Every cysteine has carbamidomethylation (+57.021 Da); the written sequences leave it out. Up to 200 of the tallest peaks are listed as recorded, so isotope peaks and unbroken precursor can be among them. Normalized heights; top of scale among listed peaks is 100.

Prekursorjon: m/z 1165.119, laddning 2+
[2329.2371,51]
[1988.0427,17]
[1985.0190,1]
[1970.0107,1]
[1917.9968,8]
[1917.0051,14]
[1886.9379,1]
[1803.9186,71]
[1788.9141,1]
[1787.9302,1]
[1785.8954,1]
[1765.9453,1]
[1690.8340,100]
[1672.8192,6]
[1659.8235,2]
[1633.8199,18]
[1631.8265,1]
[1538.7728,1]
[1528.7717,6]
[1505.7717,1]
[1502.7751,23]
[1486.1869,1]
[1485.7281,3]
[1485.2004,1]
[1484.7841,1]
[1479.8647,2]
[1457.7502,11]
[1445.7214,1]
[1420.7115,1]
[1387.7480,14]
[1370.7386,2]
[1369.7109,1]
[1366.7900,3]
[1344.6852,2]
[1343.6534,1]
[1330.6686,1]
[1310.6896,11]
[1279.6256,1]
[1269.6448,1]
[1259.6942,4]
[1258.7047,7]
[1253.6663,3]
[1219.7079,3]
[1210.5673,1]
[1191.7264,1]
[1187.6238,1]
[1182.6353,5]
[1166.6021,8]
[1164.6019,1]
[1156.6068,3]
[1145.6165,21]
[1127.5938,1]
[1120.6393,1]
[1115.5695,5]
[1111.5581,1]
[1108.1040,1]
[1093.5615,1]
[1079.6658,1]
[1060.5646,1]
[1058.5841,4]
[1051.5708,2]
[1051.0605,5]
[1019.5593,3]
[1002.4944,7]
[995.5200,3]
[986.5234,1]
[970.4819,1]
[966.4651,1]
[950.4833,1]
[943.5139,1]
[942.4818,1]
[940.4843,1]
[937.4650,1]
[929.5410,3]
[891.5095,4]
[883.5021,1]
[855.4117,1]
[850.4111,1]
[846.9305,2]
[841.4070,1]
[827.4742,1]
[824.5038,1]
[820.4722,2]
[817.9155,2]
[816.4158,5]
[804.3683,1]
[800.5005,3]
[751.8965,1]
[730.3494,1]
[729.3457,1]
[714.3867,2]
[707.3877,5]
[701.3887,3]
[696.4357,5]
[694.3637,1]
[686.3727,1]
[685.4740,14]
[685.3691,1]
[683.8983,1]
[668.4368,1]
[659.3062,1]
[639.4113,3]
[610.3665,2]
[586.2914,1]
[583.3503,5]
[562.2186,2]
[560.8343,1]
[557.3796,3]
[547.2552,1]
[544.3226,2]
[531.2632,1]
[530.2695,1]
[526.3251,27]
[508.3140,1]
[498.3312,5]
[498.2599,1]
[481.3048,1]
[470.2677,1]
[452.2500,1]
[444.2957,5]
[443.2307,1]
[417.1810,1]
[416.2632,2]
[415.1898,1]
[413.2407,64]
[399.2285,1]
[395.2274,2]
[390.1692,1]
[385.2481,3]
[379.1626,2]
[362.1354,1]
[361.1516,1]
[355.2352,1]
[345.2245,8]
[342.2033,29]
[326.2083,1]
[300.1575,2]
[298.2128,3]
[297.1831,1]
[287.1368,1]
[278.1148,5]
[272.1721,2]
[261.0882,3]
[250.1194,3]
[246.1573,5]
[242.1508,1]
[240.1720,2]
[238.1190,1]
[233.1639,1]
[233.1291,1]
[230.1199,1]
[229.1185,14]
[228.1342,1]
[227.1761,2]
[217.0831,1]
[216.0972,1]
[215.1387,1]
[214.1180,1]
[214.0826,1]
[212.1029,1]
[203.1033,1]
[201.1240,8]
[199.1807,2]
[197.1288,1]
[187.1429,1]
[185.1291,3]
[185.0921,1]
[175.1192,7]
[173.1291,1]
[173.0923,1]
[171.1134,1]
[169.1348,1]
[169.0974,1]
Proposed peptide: DIIAILGMDELSEEDKLVVAR, 99%
Molecular formula: C101H173N25O35S
Calculated monoisotopic mass: 2328.2247 Da
Intensity explained: 73%
Bonds covered: 19 of 20
Protein match: ATP synthase subunit beta (atpD, A0ABD0BT61)
Precursor neutral mass: 2328.223 Da
Order not fixed by the main ion series: D1-I2
Ions assigned:
171.1134 int. LG
175.1192 y1
185.1291 int. IA
199.1807 int. II-28
201.1240 a2
217.0831 int. SE
227.1761 int. II
229.1185 b2
230.1199 b2 isotope
246.1573 y2
298.2128 int. IIA
342.2033 b3
345.2245 y3
355.2352 int. AILG
385.2481 a4
395.2274 b4-18
413.2407 b4
417.1810 int. LGMD
444.2957 y4
498.3312 a5
508.3140 b5-18
526.3251 b5
557.3796 y5
639.4113 b6
668.4368 a7
685.3691 y12-18^2+
685.4740 y6
696.4357 b7
751.8965 y13^2+
800.5005 y7
827.4742 b8
929.5410 y8
1051.0605 y19^2+
1051.5708 y19^2+ isotope
1058.5841 y9
1145.6165 y10
1156.6068 parent-17^2+
1258.7047 y11
1387.7480 y12
1502.7751 y13
1633.8199 y14
1672.8192 y15-18
1690.8340 y15
1785.8954 y16-18
1803.9186 y16
1917.0051 y17
1917.9968 y17 isotope
1985.0190 b18
1988.0427 y18
2329.2371 parent

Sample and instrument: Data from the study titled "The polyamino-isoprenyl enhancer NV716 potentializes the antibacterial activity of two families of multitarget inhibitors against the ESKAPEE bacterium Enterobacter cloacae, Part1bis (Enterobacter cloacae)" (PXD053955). Sampled organism(s): Enterobacter cloacae. Sample conditions: strain: ATCC 23355; material: cell lysate; extract: streptavidin enrichment of click-labelled proteins. Digestion: trypsin. The instrument used was Q Exactive Plus. Fragments with a clear isotope pattern were recalculated as singly charged ions.